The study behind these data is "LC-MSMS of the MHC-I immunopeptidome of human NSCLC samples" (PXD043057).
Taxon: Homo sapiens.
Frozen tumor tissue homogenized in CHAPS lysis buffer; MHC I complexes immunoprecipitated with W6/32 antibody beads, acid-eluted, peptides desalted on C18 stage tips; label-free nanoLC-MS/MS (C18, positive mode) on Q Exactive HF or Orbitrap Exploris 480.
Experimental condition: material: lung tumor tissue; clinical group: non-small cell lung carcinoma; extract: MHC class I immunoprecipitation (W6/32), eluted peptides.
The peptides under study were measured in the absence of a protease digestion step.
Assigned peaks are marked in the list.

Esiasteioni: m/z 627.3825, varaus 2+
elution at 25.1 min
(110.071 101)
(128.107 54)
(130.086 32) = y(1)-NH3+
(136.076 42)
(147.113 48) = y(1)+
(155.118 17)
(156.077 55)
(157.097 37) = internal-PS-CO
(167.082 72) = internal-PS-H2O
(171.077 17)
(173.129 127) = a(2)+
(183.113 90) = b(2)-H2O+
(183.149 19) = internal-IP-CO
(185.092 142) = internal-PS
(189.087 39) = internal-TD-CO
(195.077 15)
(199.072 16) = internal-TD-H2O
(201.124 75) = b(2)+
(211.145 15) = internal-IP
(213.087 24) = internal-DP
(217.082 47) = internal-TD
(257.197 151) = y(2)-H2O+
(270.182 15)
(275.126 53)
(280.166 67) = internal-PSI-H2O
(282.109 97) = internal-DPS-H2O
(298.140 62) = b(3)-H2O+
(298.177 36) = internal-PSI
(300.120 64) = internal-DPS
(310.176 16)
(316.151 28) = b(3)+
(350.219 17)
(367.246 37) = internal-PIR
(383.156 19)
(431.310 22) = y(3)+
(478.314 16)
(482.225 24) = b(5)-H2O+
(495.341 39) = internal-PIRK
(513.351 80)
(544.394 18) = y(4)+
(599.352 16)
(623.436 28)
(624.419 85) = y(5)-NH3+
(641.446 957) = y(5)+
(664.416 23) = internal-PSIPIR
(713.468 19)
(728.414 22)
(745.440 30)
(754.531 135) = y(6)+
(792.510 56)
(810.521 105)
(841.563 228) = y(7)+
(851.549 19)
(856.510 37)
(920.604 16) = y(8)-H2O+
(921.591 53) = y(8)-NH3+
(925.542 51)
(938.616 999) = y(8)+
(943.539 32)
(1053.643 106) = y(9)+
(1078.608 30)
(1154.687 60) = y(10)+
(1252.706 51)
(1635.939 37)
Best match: VTDPSIPIRKK (confidence 0.99)
Formula: C56H100N16O16 | Monoisotopic mass: 1252.7503 Da | Explained intensity: 80% | Cleavages seen: 9 of 10 | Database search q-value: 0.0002 | Observed mass: 1252.750 Da | Order not fixed by the main ion series: R9-K10